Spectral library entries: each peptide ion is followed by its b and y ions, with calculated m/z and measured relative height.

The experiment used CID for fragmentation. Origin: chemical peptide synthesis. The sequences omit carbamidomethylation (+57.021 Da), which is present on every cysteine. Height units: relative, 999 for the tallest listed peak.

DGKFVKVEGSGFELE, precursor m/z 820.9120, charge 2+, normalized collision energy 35
(261.14,50) y2 | (301.15,30) b3 | (390.19,50) y3
(448.22,120) b4 | (480.76,10) b9++ | (524.28,10) b10++
(537.26,20) y4 | (547.29,450) b5 | (552.79,10) b11++
(594.28,40) y5 | (597.31,20) y11++ | (626.32,70) b12++
(670.84,30) y12++ | (675.38,220) b6 | (681.31,60) y6
(690.84,400) b13++ | (734.89,70) y13++ | (738.33,579) y7
(747.39,999) b14++ | (763.40,400) y14++ | (774.45,320) b7
(867.37,170) y8 | (903.49,360) b8 | (960.51,140) b9
(966.44,160) y9 | (1047.55,170) b10 | (1094.54,400) y10
(1104.57,70) b11 | (1193.60,230) y11 | (1251.64,180) b12
(1340.67,170) y12 | (1380.68,140) b13

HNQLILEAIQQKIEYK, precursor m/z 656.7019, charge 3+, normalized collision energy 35
(247.13,20) b4++ | (252.11,70) b2 | (303.67,10) b5++
(310.18,330) y2 | (380.17,20) b3 | (404.73,10) y6++
(424.73,100) b7++ | (439.22,80) y3 | (460.25,190) b8++
(468.76,50) y7++ | (493.25,80) b4 | (516.80,60) b9++
(525.30,110) y8++ | (552.30,150) y4 | (560.82,340) y9++
(606.34,270) b5 | (625.34,70) y10++ | (644.85,160) b11++
(680.40,120) y5 | (681.89,50) y11++ | (708.90,40) b12++
(719.42,170) b6 | (738.43,60) y12++ | (765.44,210) b13++
(794.97,120) y13++ | (808.46,160) y6 | (829.96,999) b14++
(848.46,280) b7 | (859.00,410) y14++ | (911.50,130) b15++
(916.02,869) y15++ | (919.50,410) b8 | (936.51,210) y7
(1032.58,160) b9 | (1049.60,90) y8 | (1120.64,30) y9
(1160.64,40) b10 | (1249.68,30) y10 | (1288.70,40) b11
(1362.76,30) y11

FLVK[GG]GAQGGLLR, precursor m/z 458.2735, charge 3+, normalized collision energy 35
(175.12,10) y1 | (261.16,180) b2 | (288.20,30) y2
(301.69,10) b4++ | (322.20,70) y6++ | (357.72,20) y7++
(360.23,50) b3 | (365.72,30) b6++ | (386.23,60) y8++
(401.29,30) y3 | (429.75,120) b7++ | (507.30,140) y9++
(515.33,270) y5 | (556.83,999) y10++ | (602.37,50) b4
(613.37,30) y11++ | (643.39,30) y6 | (730.42,40) b6
(771.45,20) y8

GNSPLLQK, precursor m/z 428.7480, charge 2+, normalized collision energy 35
(172.07,749) b2 | (259.10,500) b3 | (275.17,125) y2
(343.22,125) y6++ | (598.39,999) y5 | (685.42,999) y6
(710.38,125) b7

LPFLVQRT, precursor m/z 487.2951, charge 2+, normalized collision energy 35
(211.14,80) b2 | (276.17,40) y2 | (358.21,140) b3
(382.23,130) y6++ | (404.23,200) y3 | (427.77,320) b7++
(430.75,999) y7++ | (471.30,90) b4 | (503.29,370) y4
(570.36,70) b5 | (616.38,200) y5 | (698.42,20) b6
(763.45,310) y6 | (860.50,50) y7

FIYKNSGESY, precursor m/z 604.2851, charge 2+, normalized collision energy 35
(182.08,60) y1 | (261.16,280) b2 | (269.11,220) y2
(424.22,60) b3 | (455.18,20) y4 | (470.23,40) b8++
(474.21,60) y8++ | (513.75,180) b9++ | (530.75,30) y9++
(542.21,30) y5 | (552.32,30) b4 | (656.25,40) y6
(666.36,30) b5 | (753.39,60) b6 | (784.35,140) y7
(810.41,40) b7 | (939.46,410) b8 | (947.41,999) y8
(1026.49,180) b9 | (1060.49,10) y9